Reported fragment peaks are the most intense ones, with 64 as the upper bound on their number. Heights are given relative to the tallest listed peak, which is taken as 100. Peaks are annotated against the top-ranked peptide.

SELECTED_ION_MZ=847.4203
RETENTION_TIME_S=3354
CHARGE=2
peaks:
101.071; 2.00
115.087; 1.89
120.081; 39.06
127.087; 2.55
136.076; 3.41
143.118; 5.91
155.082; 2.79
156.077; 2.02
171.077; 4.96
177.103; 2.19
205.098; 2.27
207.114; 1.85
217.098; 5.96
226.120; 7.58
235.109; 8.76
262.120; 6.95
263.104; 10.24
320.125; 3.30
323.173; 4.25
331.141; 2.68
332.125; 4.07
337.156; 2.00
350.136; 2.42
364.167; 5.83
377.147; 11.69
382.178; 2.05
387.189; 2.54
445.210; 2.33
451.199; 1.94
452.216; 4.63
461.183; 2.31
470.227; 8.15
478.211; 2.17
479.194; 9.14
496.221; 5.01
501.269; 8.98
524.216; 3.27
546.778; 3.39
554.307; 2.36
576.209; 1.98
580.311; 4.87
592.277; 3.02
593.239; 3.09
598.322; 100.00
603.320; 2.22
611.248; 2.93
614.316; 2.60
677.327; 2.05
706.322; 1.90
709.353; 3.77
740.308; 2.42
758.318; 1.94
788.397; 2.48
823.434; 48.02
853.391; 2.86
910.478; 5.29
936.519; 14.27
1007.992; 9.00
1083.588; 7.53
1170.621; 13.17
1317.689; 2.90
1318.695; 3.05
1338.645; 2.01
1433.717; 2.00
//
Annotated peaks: 501.269 y4, 598.322 y5, 823.434 y7, 936.519 y8, 1083.588 y9, 1170.621 y10, 1317.689 y11, 262.120 b3, 377.147 b4, 524.216 b5, 611.248 b6, 758.318 b7, 387.189 y3-NH3, 580.311 y5-H2O, 709.353 y6-NH3, 593.239 b6-H2O, 740.308 b7-H2O, 853.391 b8-H2O, 496.221 a5, 177.103 int(GF-CO), 205.098 int(GF), 207.114 int(FS-CO), 217.098 int(FS-H2O), 226.120 int(PQ), 235.109 int(FS), 263.104 int(FD), 320.125 int(GFD), 323.173 int(PQP), 332.125 int(DFS-H2O), 350.136 int(DFS), 364.167 int(FSF-H2O), 382.178 int(FSF), 452.216 int(PPQE), 677.327 int(PQPPQE), 101.071 immonium Q, 120.081 immonium F, 1318.695 y11 isotope
Top candidate: GGFDFSFLPQPPQEK
Match confidence: 99%
Mods: none
Precursor mass error: +6.7 ppm
Specificity: one end was not made by the enzyme

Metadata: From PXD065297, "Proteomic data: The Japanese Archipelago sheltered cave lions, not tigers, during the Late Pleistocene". Digestion enzyme: trypsin. Instrument = Orbitrap Exploris 480; fragmentation = HCD.